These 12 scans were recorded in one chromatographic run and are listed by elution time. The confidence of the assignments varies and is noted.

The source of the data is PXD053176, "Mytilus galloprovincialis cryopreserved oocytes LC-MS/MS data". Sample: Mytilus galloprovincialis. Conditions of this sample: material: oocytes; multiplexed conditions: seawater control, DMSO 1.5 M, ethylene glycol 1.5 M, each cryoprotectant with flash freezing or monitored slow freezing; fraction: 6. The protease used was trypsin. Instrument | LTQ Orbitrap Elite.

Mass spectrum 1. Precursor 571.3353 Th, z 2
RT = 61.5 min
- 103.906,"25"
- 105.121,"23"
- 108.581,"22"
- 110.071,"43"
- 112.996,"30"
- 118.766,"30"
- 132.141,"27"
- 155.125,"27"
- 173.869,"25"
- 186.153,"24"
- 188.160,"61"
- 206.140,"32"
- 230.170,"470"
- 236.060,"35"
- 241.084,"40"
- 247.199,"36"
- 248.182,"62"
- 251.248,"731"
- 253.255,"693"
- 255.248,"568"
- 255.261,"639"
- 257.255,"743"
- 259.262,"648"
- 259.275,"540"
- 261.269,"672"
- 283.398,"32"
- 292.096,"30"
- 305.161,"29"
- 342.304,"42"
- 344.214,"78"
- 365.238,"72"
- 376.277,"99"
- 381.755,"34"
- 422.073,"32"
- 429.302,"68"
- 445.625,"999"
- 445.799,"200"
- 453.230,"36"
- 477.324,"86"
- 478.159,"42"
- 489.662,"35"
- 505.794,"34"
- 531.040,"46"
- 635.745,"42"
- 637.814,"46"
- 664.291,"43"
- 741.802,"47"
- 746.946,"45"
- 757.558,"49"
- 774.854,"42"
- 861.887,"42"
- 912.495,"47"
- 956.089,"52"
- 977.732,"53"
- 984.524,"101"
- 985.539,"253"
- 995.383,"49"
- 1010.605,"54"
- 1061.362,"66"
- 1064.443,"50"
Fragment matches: none made
Peptide call: none found

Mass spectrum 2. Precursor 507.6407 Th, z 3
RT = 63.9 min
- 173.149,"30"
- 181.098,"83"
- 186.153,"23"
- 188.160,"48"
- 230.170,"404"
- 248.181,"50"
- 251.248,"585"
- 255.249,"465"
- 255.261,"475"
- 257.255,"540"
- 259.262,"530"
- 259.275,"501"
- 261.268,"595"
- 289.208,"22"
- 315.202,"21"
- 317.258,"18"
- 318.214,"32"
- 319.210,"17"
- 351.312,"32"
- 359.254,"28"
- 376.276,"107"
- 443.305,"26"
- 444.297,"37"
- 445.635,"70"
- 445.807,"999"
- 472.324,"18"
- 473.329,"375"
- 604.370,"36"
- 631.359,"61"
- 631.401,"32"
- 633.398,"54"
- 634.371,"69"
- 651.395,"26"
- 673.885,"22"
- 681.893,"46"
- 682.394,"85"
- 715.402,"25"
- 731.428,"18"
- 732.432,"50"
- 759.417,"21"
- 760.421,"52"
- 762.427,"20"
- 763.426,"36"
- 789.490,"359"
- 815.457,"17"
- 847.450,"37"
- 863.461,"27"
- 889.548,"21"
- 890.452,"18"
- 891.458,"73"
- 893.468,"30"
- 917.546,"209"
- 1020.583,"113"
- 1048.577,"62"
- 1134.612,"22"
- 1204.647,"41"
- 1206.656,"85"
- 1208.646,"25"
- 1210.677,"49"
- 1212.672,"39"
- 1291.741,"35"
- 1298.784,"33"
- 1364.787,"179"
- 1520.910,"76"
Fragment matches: {"y_1 +K[+229.1629]": 376.28, "y_2 +P": 473.33, "y_3 +M": 604.37, "y_4 +Q": 732.43, "y_5 +D": 847.45, "b_3 +[+229.1629]-SK[+229.1629]D": 789.49, "b_4 +Q": 917.55, "b_5 +M": 1048.58, "y_1-NH3": 359.25, "y_4-NH3": 715.40, "a_1": 289.21, "a_4": 889.55, "parent": 1520.91, "whole tag": 230.17}
Peptide call: [+229.1629]-SK[+229.1629]DQMPK[+229.1629] (85%)

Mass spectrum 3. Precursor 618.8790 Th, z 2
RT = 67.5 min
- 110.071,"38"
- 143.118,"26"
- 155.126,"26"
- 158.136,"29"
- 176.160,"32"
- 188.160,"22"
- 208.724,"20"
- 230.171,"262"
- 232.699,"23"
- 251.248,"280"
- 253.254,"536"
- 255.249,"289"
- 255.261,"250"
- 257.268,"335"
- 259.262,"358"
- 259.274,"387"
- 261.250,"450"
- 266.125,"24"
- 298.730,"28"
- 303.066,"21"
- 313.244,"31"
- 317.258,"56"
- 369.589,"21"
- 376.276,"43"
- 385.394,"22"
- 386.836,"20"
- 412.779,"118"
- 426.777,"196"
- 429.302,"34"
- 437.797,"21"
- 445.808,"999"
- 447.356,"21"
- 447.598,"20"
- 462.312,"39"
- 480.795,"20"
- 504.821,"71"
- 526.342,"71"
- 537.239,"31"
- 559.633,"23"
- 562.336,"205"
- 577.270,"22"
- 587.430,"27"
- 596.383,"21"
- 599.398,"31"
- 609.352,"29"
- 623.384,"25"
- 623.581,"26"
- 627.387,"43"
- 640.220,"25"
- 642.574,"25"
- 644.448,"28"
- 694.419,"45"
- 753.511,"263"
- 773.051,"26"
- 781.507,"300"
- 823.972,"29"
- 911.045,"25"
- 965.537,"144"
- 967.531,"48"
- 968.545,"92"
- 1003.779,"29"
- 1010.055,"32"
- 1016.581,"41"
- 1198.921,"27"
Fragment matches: none made
Peptide call: unknown

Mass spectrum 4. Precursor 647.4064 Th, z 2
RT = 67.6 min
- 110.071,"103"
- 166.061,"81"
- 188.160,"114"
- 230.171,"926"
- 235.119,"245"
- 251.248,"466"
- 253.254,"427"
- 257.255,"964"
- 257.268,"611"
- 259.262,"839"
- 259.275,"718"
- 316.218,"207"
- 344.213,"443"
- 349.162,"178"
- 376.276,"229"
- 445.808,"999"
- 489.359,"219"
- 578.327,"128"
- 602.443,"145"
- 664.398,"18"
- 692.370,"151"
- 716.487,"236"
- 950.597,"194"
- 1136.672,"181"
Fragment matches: {"y_1 +K[+229.1629]": 376.28, "y_2 +L": 489.36, "y_3 +I": 602.44, "y_4 +N": 716.49, "y_6 +PH": 950.60, "b_1 +[+229.1629]-N": 344.21, "b_3 +PH": 578.33, "b_4 +N": 692.37, "a_1": 316.22, "internal-PHN": 349.16, "immonium H": 110.07, "whole tag": 230.17}
Peptide call: [+229.1629]-NPHNILK[+229.1629] (90%)

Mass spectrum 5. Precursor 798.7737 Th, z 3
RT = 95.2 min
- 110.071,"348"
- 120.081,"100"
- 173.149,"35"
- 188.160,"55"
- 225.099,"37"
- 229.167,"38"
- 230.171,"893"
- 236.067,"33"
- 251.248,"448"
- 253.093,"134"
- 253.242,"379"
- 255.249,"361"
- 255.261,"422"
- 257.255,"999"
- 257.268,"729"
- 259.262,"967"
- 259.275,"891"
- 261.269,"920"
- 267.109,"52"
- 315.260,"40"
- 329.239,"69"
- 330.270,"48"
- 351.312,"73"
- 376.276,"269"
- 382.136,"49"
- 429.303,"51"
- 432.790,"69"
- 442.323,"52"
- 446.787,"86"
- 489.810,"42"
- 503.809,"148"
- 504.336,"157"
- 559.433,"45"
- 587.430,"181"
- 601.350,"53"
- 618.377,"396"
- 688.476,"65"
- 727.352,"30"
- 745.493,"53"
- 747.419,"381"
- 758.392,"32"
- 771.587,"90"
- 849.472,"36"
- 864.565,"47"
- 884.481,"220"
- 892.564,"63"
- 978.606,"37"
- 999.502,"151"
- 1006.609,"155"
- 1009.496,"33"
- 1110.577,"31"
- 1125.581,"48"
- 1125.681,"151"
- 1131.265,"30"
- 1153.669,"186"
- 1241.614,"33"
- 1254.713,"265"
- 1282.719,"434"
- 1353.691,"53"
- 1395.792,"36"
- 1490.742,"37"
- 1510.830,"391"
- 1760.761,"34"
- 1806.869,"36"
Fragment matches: {"y_1 +K[+229.1629]": 376.28, "y_2 +Q": 504.34, "y_3 +N": 618.38, "y_4 +E": 747.42, "y_5 +H": 884.48, "y_6 +D": 999.50, "b_1 +[+229.1629]-K[+229.1629]": 587.43, "b_2 +T": 688.48, "b_3 +G": 745.49, "b_4 +F": 892.56, "b_4++": 446.79, "b_5 +N": 1006.61, "b_5++": 503.81, "b_6 +F": 1153.67, "b_7 +E": 1282.72, "b_8 +I": 1395.79, "b_9 +D": 1510.83, "y_3-NH3": 601.35, "a_1": 559.43, "a_4": 864.57, "a_6": 1125.68, "internal-DHE": 382.14, "immonium H": 110.07, "immonium F": 120.08, "whole tag": 230.17}
Peptide call: [+229.1629]-K[+229.1629]TGFNFEIDHENQK[+229.1629] (99%)

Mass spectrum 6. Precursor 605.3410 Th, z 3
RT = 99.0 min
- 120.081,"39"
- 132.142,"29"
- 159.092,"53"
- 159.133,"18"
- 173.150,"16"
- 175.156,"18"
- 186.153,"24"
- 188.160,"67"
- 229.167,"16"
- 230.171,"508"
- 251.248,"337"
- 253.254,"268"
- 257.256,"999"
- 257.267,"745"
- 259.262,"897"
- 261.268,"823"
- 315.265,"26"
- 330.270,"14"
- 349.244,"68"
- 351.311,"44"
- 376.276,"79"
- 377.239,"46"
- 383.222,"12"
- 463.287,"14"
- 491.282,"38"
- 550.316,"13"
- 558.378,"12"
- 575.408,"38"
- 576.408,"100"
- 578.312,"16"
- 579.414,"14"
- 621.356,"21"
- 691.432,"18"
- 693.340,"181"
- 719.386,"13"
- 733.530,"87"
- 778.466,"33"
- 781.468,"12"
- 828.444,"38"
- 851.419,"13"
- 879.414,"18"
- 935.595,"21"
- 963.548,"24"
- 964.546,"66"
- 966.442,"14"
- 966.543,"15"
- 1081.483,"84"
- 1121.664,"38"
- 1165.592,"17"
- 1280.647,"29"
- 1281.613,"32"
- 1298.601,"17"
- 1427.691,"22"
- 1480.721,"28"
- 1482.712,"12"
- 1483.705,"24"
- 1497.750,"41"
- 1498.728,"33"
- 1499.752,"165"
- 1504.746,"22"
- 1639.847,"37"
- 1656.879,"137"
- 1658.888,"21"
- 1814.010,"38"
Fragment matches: {"y_1 +K[+229.1629]": 376.28, "y_2 +K[+229.1629]": 733.53, "y_4 +SD": 935.60, "y_5 +W": 1121.66, "y_8++ +NSD": 719.39, "b_1 +[+229.1629]-F": 377.24, "b_2 +N": 491.28, "b_3 +S": 578.31, "b_4 +D": 693.34, "b_5 +W": 879.41, "b_6 +S": 966.44, "b_7 +D": 1081.48, "a_1": 349.24, "a_2": 463.29, "a_3": 550.32, "a_5": 851.42, "parent": 1814.01, "immonium F": 120.08, "immonium W": 159.09, "whole tag": 230.17}
Peptide call: [+229.1629]-FNSDWSDK[+229.1629]K[+229.1629] (90%)

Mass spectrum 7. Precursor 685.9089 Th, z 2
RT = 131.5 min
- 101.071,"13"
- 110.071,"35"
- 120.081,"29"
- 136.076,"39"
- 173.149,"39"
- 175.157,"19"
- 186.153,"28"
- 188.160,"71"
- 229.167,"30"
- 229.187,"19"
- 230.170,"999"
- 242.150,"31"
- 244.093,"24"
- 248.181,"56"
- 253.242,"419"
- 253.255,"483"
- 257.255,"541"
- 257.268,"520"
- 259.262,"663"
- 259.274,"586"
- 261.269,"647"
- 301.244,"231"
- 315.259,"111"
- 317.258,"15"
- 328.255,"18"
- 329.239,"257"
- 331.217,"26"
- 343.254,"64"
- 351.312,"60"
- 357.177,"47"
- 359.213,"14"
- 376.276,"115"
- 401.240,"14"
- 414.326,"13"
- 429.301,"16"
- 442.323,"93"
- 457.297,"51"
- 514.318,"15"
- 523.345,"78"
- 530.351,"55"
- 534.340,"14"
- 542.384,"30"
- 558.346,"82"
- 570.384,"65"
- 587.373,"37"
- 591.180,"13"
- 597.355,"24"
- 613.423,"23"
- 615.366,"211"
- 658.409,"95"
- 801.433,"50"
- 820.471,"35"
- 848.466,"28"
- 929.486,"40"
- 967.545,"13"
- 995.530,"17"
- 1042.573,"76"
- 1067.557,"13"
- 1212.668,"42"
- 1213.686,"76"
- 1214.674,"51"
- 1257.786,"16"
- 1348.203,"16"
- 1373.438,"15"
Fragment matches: {"y_1 +K[+229.1629]": 376.28, "y_2 +F": 523.35, "y_4 +DY": 801.43, "y_5 +Q": 929.49, "y_6 +L": 1042.57, "b_1 +[+229.1629]-V": 329.24, "b_2 +L": 442.32, "b_3 +Q": 570.38, "b_5 +DY": 848.47, "b_6 +F": 995.53, "a_1": 301.24, "a_2": 414.33, "a_3": 542.38, "a_5": 820.47, "a_6": 967.55, "immonium Q": 101.07, "immonium F": 120.08, "immonium Y": 136.08, "whole tag": 230.17}
Peptide call: [+229.1629]-VLQDYFK[+229.1629] (30%)

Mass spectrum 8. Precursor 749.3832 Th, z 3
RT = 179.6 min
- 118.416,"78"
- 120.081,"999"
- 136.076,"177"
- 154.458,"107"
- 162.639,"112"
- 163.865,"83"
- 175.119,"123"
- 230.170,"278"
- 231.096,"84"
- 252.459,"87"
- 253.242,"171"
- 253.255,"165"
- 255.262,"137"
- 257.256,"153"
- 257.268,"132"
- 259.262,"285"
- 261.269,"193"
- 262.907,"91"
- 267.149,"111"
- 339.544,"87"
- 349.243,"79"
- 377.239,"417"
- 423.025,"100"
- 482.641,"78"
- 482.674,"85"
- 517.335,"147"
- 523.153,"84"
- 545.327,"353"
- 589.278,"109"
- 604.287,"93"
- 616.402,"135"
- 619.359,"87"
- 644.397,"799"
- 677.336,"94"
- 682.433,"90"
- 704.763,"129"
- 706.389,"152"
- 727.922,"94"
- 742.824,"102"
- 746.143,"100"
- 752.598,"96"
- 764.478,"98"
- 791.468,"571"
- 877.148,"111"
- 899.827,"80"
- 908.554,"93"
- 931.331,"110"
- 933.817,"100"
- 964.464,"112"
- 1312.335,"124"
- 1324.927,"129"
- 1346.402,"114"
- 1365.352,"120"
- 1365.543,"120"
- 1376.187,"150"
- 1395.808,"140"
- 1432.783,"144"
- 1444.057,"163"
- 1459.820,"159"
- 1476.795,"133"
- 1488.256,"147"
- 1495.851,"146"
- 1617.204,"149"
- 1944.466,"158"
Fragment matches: {"y_1 +R": 175.12, "y_5": 619.36, "y_6 +S": 706.39, "y_8 +EE": 964.46, "y_10++ +NE": 604.29, "b_1 +[+229.1629]-F": 377.24, "b_3 +PA": 545.33, "b_4 +V": 644.40, "b_5 +F": 791.47, "a_1": 349.24, "a_3": 517.34, "a_4": 616.40, "immonium F": 120.08, "whole tag": 230.17}
Peptide call: [+229.1629]-FPAVFFTNEEESPSFIR (99%)

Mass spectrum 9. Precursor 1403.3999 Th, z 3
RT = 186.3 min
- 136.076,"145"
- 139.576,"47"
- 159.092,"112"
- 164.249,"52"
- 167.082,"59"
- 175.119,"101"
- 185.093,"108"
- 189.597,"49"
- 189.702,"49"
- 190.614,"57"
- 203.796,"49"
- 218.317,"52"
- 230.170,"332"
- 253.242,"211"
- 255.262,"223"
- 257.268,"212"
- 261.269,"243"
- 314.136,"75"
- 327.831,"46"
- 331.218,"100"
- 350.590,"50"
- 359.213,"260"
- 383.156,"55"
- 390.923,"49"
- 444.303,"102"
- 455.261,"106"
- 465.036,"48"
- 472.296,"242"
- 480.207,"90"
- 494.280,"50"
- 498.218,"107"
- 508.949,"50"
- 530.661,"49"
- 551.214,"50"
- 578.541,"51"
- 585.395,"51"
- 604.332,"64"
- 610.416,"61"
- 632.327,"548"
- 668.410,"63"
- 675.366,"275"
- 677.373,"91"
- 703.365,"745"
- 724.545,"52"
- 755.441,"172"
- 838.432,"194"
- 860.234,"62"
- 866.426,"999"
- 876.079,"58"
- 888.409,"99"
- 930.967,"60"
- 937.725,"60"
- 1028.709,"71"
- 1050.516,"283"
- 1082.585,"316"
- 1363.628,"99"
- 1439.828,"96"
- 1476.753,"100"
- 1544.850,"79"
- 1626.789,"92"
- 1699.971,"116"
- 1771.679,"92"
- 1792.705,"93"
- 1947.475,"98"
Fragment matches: {"y_1 +R": 175.12, "y_6": 668.41, "y_7 +S": 755.44, "y_10 +PTE": 1082.59, "y_11 +K[+229.1629]": 1439.83, "b_1 +[+229.1629]-E": 359.21, "b_2 +I": 472.30, "b_3 +C[+57.0215]": 632.33, "b_4 +A": 703.37, "b_5 +Y": 866.43, "b_7 +PS": 1050.52, "b_10 +PSE": 1363.63, "y_4-NH3": 455.26, "a_1": 331.22, "a_2": 444.30, "a_3": 604.33, "a_4": 675.37, "a_5": 838.43, "internal-PS-H2O": 167.08, "internal-PS": 185.09, "internal-PSE": 314.14, "internal-PSPSE": 498.22, "immonium Y": 136.08, "immonium W": 159.09, "whole tag": 230.17}
Peptide call: [+229.1629]-EIC[+57.0215]AYPSPSELNYWQAAEGIFIK[+229.1629]PTESPVPTVR (90%)

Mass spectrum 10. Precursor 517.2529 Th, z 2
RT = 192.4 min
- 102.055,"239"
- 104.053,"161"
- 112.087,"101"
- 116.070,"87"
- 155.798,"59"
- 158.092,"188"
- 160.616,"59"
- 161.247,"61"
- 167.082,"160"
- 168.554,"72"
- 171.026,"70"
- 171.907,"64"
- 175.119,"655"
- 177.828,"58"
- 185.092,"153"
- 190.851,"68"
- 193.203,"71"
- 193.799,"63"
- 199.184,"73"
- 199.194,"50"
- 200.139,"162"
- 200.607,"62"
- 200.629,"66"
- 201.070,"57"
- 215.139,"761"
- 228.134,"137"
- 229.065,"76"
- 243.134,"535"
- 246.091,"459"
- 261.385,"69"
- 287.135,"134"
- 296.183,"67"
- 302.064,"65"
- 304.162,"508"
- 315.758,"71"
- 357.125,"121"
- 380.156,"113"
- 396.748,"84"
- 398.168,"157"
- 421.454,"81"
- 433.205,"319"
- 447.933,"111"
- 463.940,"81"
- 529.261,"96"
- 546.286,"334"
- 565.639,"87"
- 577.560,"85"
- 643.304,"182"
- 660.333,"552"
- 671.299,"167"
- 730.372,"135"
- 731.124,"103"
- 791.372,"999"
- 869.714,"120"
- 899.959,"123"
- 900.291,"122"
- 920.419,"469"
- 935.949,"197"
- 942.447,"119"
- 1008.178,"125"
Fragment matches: none made
Peptide call: no confident match

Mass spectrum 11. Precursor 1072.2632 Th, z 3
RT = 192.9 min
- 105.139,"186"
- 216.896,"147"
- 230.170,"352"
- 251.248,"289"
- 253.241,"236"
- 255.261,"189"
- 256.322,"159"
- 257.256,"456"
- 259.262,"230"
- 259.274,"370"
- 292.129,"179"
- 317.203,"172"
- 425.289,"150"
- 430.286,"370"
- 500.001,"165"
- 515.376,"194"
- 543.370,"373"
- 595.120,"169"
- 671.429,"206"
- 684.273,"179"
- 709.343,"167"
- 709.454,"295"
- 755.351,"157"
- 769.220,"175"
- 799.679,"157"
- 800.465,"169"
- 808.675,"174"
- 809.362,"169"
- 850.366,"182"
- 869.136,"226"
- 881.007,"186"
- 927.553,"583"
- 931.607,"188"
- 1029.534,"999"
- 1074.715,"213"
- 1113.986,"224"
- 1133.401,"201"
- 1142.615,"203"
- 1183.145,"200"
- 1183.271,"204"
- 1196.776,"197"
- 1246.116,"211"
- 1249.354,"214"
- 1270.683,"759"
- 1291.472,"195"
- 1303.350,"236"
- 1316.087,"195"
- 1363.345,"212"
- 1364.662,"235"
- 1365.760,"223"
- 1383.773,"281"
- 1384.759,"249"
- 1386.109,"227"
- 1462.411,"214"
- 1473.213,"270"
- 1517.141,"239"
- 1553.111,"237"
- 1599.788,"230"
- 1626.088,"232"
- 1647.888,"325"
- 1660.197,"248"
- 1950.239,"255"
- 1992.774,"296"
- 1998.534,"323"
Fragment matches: {"y_7": 927.55, "y_11": 1383.77, "b_1 +[+229.1629]-S": 317.20, "b_2 +L": 430.29, "b_3 +L": 543.37, "b_4 +Q": 671.43, "b_5 +E": 800.47, "b_7 +ND": 1029.53, "b_8 +L": 1142.62, "b_9 +Q": 1270.68, "y_4-NH3": 709.45, "y_11-H2O": 1365.76, "a_3": 515.38, "whole tag": 230.17}
Peptide call: [+229.1629]-SLLQENDLQYIATLIVEDGGSPPRK[+229.1629] (90%)

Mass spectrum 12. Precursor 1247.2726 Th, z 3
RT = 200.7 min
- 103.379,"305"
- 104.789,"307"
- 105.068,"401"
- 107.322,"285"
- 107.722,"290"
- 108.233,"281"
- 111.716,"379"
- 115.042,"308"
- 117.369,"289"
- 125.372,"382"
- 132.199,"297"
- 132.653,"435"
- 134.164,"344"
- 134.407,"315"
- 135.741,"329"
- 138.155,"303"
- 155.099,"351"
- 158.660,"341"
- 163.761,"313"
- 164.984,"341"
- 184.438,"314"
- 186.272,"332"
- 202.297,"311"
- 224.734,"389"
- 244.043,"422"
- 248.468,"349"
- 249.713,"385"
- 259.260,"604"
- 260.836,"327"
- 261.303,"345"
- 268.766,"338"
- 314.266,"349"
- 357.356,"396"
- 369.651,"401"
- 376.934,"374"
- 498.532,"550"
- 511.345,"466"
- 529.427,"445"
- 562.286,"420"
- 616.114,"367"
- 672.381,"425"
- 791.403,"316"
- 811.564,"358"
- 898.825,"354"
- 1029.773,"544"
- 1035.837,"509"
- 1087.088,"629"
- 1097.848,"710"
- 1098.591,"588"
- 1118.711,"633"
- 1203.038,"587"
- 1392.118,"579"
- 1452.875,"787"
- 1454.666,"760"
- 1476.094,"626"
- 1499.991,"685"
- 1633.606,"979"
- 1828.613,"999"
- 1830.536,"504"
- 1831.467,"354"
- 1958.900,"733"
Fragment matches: {"y_5": 672.38, "y_20++": 1203.04}
Peptide call: [+229.1629]-FVSM[+15.9949]QDAVVIFGSSFPSDQEYTQVC[+57.0215]RNINR (60%)